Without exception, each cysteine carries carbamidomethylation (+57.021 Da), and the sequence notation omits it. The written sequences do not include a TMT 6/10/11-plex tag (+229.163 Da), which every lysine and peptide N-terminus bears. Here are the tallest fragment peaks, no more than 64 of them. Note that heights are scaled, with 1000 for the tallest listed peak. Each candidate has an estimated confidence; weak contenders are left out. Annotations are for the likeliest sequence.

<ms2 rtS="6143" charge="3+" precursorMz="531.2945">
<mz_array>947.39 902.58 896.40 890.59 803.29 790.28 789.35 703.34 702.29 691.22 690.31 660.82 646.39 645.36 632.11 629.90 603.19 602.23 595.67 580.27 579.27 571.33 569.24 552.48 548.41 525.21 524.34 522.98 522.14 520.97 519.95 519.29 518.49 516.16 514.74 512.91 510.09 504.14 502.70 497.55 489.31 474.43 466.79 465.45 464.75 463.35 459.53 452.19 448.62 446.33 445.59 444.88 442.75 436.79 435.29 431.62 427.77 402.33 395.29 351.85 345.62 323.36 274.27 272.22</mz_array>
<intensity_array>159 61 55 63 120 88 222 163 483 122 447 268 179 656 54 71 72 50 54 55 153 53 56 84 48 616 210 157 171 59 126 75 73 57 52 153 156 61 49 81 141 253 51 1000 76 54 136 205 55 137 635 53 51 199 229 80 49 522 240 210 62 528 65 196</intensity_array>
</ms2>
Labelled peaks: 272.22 = y2+ +PR | 435.29 = y3+ +Y | 548.41 = y4+ +L | 645.36 = y5+ +P | 323.36 = y5++ | 702.29 = y6+ +G | 351.85 = y6++ | 789.35 = y7+ +S | 395.29 = y7++ | 902.58 = y8+ +L | 452.19 = y8++ | 516.16 = y9++ +E | 690.31 = b4+ | 803.29 = b5+ +L | 402.33 = b5++ | 890.59 = b6+ +S | 445.59 = b6++ | 947.39 = b7+ +G | 474.43 = b7++ | 579.27 = b9++ +PL | 660.82 = b10++ +Y | 436.79 = b6-H2O++ | 465.45 = b7-H2O++ | 525.21 = parent-H2O+++ | 646.39 = y5+ isotope | 691.22 = b4+ isotope | 703.34 = y6+ isotope | 790.28 = y7+ isotope
Proposed sequence: YPAELSGPLYPR
How sure: 0.99
PTMs: only the fixed ones
Explained intensity: 73%
Cleavages seen: 8 of 11
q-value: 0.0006
Source protein: Cobalamin synthesis protein P47K (PAPYR_6463, A0ABQ8UME8)
Neutral mass: 1590.862 Da
Specificity: one end was not made by the enzyme
Stretches of unproven order: Y1-A3, P11-R12

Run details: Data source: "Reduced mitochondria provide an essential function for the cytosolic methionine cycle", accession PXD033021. Sample origin: Paratrimastix pyriformis. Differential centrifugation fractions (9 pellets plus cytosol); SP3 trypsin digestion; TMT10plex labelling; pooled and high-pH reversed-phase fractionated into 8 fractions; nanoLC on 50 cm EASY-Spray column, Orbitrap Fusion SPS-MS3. Protease for the digest: trypsin. Spectra were recorded on Orbitrap Fusion using CID fragmentation. The fragment scans are low resolution (about ±0.5 m/z).